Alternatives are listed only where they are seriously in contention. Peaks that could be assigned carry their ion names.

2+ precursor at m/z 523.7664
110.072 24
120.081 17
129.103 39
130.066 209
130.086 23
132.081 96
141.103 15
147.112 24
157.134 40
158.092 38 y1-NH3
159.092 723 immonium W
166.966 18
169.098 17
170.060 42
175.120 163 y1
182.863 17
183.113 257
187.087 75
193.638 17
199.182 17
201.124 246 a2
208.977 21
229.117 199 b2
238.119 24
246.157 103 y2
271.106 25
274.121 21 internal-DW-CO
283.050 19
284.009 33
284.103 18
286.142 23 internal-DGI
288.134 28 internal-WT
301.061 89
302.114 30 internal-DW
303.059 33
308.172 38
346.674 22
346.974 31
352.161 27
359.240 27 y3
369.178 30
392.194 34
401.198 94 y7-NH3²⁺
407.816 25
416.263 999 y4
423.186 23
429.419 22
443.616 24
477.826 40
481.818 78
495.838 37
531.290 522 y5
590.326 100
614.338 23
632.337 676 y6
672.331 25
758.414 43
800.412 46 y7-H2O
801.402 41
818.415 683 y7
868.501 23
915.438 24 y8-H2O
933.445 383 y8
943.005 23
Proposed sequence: IDWTDGIAR (99%)
Modified residues: none | Formula: C46H71N13O15 | Calculated mass: 1045.5193 Da | Intensity explained: 72% | Backbone bonds with an ion: 8 of 8 | Neutral mass: 1045.518 Da

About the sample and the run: Material from Homo sapiens was analysed. The fragmentation method was HCD.